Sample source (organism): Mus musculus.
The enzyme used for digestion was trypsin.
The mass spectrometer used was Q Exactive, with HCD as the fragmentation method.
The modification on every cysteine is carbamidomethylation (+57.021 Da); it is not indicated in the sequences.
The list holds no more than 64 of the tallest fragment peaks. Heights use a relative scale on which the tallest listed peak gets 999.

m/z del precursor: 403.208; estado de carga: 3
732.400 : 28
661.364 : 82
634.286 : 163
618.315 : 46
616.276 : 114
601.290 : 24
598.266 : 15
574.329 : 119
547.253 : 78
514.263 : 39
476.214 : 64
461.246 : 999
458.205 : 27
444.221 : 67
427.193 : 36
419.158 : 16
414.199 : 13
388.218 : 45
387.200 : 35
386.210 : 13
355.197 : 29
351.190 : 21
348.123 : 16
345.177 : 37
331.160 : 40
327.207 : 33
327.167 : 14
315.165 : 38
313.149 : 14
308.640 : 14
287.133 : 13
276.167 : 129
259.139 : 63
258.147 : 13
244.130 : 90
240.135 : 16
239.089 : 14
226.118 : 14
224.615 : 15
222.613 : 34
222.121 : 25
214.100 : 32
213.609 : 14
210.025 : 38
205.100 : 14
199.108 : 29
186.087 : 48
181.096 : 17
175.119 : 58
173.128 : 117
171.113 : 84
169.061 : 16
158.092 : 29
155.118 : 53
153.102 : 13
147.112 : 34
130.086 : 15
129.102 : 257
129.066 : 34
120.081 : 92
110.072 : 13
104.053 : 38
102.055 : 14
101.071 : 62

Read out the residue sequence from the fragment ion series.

Charge 3+ and m/z 403.208 put the neutral mass of the precursor at 1206.602 Da.

Starting from water plus a proton (19.018), the y series reads from the C-terminus:
y1 175.119: +156.101 = R
y2 276.167: +101.048 = T
y4 461.246: +185.079 = perhaps A + N, or G + Q (order unknown)
y5 574.329: +113.083 = L/I
y6 661.364: +87.035 = S
y7 732.400: +71.036 = A
MH+ exceeds the last y ion by 475.21, corresponding to a gap of unknown composition

b series (read from the N-terminus; start 1.007, a proton):
b2 244.130: +243.123 = perhaps D + K, or R + S (order unknown)
b3 345.177: +101.047 = T
b4 476.214: +131.037 = M
b5 547.253: +71.039 = A
b6 634.286: +87.033 = S

These singly charged ions give only part of the sequence: {243.123}TMASL{185.079}TR. Read L as L or I.

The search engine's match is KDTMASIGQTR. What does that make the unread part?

Gap 243.123 -> KD (243.122)
Gap 185.079 -> GQ (185.080)
Whole peptide: calculated 1206.603 Da, measured 1206.602.

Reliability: 99%
Annotation: 101.071 (Imm-Q); 104.053 (Imm-M); 158.092 (y1-NH3); 171.113 (IG internal); 175.119 (y1); 186.087 (GQ internal); 222.121 (y4-H2O^2+); 222.613 (y4-NH3^2+); 226.118 (b2-H2O); 240.135 (SIG-H2O internal); 244.130 (b2); 258.147 (SIG internal); 259.139 (y2-NH3); 276.167 (y2); 287.133 (GQT internal); 308.640 (b6-H2O^2+); 327.167 (b3-H2O); 345.177 (b3); 348.123 (DTM internal); 386.210 (y3-H2O); 387.200 (y3-NH3); 419.158 (DTMA internal); 444.221 (y4-NH3); 458.205 (b4-H2O); 461.246 (y4); 476.214 (b4); 547.253 (b5); 574.329 (y5); 616.276 (b6-H2O); 634.286 (b6); 661.364 (y6); 732.400 (y7)